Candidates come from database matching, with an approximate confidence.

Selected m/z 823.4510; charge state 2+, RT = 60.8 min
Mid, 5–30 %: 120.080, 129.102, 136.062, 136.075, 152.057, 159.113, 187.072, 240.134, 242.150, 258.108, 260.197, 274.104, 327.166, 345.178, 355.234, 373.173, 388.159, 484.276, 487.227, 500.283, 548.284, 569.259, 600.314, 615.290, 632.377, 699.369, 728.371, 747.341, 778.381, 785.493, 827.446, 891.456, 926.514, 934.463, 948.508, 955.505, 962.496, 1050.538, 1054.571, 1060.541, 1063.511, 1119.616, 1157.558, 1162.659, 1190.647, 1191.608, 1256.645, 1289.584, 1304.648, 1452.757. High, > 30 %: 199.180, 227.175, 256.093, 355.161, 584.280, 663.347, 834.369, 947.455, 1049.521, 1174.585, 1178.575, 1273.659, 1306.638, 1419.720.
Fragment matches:
  500.283 y4
  663.347 y5 +Y
  778.381 y6 +D
  891.456 y7 +L
  962.496 y8 +A
  1049.521 y9 +S
  1178.575 y10 +E
  1306.638 y11 +Q
  1419.720 y12 +I
  227.175 b2 +II
  1289.584 y11-NH3
  199.180 a2
  355.234 int. IIQ
  484.276 int. IIQE
  548.284 int. LDYR
  136.075 Y immonium
Shortlist: {"IIIQESALDYRLDP": "high, 99%"}
Mods: none
Elemental formula: C74H120N18O24
Monoisotopic mass: 1644.8723 Da
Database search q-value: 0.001
Source protein: Golgi apparatus protein 1 (GLG1, Q92896)
Residues whose order the peaks leave open: R11-P14

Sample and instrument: Sample from Homo sapiens. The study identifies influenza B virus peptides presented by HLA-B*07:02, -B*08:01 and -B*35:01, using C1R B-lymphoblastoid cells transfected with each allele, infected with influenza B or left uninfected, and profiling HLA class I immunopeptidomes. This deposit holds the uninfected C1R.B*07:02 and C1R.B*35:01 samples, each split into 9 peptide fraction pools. Sample details: strain: C1R.B*35:01; material: B-lymphoblastoid cells; genotype: transfected with HLA-B*35:01; treatment: uninfected; extract: HLA class I peptides immunopurified with W6/32 antibody; fraction: pool 6. Enzyme: none (no digestion step). The experiment used Q Exactive as its mass spectrometer.